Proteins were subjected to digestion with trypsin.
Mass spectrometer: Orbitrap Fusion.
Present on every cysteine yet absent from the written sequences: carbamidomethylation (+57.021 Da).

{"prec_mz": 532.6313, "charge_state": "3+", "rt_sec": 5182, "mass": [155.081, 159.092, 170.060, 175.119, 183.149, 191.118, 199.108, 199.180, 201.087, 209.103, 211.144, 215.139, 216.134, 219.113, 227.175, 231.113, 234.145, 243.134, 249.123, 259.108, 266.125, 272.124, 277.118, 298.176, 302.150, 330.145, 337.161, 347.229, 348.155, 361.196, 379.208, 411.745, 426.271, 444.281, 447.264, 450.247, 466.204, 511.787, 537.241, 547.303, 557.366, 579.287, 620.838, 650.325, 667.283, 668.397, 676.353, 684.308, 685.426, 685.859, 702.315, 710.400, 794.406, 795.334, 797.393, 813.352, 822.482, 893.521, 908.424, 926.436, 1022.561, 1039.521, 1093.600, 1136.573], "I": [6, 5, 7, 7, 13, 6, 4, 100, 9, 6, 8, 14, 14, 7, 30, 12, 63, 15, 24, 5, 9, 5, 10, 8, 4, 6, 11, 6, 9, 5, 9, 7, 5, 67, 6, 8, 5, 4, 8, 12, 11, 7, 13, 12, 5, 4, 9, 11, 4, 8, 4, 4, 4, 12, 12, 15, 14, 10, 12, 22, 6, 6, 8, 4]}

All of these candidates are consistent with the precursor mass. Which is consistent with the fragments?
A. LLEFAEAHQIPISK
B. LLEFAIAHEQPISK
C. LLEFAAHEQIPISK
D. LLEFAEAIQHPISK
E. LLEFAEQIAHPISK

The answer is A, LLEFAEAHQIPISK.

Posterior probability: 0.99
What each peak is:
199.180  a2
444.281  y4
234.145  y2
227.175  b2
249.123  EF-28 internal
243.134  LE internal
822.482  y7
215.139  LE-28 internal
216.134  y2-18
183.149  IP-28 internal
620.838  y11^2+
547.303  y10^2+
557.366  y5
337.161  AHQ internal
277.118  EF internal
893.521  y8
379.208  HQI internal
201.087  AE internal
266.125  HQ internal
676.353  y12-18^2+
348.155  EFA internal
298.176  PIS internal
1093.600  y10
211.144  IP internal
450.247  AHQI internal
411.745  y7^2+
219.113  FA internal
330.145  EFA-18 internal
209.103  AH internal
347.229  y3
1039.521  b9
1022.561  y9
191.118  FA-28 internal
447.264  y8^2+
259.108  EF-18 internal
466.204  EAHQ internal
426.271  y4-18
272.124  AEA internal
685.426  y6
668.397  y6-17
511.787  y9^2+